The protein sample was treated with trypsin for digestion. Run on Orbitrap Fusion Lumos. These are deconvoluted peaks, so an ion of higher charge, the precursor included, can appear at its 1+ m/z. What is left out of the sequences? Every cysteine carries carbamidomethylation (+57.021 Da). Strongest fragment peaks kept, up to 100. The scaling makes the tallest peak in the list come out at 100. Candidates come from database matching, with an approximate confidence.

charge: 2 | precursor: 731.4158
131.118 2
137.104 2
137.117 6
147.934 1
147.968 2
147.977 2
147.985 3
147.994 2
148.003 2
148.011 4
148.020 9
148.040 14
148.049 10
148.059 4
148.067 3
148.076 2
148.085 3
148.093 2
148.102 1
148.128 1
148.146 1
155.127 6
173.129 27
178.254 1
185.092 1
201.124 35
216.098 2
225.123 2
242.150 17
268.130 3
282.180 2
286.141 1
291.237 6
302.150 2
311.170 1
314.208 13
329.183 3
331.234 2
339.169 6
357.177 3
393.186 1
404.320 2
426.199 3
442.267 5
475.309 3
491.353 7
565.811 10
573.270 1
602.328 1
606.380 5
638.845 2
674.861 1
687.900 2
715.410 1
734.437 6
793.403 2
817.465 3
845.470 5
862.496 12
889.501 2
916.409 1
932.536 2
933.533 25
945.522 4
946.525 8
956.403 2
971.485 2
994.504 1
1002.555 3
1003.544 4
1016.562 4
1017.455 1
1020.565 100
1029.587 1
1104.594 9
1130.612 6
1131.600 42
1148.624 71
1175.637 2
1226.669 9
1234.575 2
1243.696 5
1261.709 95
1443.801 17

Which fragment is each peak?
155.127 [y1 +K[Label:13C(6)15N(2)]], 291.237 [y2 +K[Label:13C(6)15N(2)]], 404.320 [y3 +I], 491.353 [y4 +S], 606.380 [y5 +D], 734.437 [y6 +Q], 862.496 [y7 +Q], 933.533 [y8 +A], 1020.565 [y9 +S], 1148.624 [y10 +Q], 1261.709 [y11 +I], 687.900 [y12++ +I], 201.124 [b2 +SI], 314.208 [b3 +I], 442.267 [b4 +Q], 971.485 [b9], 137.117 [y1-H2O], 845.470 [y7-NH3], 1002.555 [y9-H2O], 1003.544 [y9-NH3], 1130.612 [y10-H2O], 1131.600 [y10-NH3], 565.811 [y10-H2O++], 1243.696 [y11-H2O], 173.129 [a2], 216.098 [int QS], 242.150 [int IQ], 311.170 [int IQS-H2O], 329.183 [int IQS]

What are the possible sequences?
  SIIQSAQQDSIK[Label:13C(6)15N(2)]K[Label:13C(6)15N(2)] | high, 99%

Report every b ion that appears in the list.
b2, b3, b4 and b9.

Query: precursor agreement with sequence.
The calculated m/z equals 731.4158; accordingly, the error equals +0.1 ppm.